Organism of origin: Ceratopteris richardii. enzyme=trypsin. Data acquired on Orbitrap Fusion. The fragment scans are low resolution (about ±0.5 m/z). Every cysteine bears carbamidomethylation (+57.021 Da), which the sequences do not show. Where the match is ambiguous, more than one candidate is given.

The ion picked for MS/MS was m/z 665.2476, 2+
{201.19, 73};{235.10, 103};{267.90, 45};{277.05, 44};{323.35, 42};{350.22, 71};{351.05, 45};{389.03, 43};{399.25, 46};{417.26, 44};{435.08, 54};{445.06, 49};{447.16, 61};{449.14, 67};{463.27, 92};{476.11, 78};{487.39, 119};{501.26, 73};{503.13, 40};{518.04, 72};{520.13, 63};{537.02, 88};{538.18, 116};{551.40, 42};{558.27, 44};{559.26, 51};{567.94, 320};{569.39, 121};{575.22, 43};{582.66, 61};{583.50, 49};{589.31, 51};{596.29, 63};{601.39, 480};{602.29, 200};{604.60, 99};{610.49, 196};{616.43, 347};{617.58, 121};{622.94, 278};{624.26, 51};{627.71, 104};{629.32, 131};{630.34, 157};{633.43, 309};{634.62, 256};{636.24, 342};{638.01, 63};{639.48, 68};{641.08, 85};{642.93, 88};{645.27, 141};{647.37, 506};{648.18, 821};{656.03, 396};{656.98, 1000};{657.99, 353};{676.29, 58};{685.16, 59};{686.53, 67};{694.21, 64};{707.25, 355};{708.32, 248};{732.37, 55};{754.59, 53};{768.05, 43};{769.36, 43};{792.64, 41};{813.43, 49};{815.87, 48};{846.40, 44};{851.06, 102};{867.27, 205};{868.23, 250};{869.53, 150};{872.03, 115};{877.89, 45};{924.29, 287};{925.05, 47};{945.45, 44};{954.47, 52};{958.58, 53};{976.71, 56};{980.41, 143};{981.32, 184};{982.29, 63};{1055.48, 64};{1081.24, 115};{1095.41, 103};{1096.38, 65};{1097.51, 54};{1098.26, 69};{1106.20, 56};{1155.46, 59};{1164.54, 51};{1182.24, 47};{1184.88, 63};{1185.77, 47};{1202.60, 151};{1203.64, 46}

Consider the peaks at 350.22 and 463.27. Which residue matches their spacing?
The gap amounts to 113.05; the matching residue is leucine or isoleucine (L/I) at residue mass 113.08.

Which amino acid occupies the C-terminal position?
R, that is, arginine.

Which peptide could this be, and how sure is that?
M[Oxidation]SDLCACDEGR (99%)

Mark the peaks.
  476.11 y4
  636.24 y5
  707.25 y6
  867.27 y7
  980.41 y8
  1095.41 y9
  235.10 b2
  350.22 b3
  463.27 b4
  694.21 b6
  1098.26 b9
  1155.46 b10
  445.06 b4-H2O
  676.29 b6-H2O
  435.08 a4
  656.03 p-H2O++
  1096.38 y9 iso1

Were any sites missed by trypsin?
None.

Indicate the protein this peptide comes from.
Polygalacturonase (KP509_12G061000, A0A8T2TP40), residues 46 to 56.

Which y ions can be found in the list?
y4, y5, y6, y7, y8 and y9.

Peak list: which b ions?
b2, b3, b4, b6, b9 and b10.